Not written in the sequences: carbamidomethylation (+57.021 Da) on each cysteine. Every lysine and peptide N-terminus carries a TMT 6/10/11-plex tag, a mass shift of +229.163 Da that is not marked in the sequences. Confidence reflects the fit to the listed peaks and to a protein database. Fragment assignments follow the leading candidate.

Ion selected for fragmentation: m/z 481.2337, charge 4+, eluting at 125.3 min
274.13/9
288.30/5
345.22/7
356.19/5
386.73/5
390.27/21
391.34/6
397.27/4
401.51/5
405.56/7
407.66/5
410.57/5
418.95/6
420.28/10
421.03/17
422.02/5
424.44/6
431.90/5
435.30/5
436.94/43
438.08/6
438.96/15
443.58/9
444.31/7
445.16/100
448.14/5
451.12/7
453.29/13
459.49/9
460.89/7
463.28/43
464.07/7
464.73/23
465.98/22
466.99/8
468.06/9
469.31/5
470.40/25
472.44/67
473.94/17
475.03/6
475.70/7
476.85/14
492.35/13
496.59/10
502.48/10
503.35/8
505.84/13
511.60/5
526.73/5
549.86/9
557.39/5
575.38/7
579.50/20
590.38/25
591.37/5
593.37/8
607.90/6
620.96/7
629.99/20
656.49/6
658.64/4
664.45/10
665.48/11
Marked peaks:
y5: 590.38
y3: 390.27
y10^2+: 579.50
y11^2+: 629.99
b2: 492.35
y9^2+: 505.84
y12^2+: 665.48
b4: 664.45
b3: 593.37
b1: 345.22
y3 M+1: 391.34
y5 M+1: 591.37
Top candidate: DFTATFGPLDSLNTR with a calcium ion in place of two protons (+37.947 Da) (unlocalised) 0.90

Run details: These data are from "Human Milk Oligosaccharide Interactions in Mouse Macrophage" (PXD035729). Species: Mus musculus. The sample: strain: RAW 264.7; material: macrophage cells; extract: streptavidin enrichment of probe-crosslinked proteins. Proteolysis was carried out with trypsin. Fragmentation technique: CID. Fragments were measured at unit resolution, so match them within 0.5 m/z.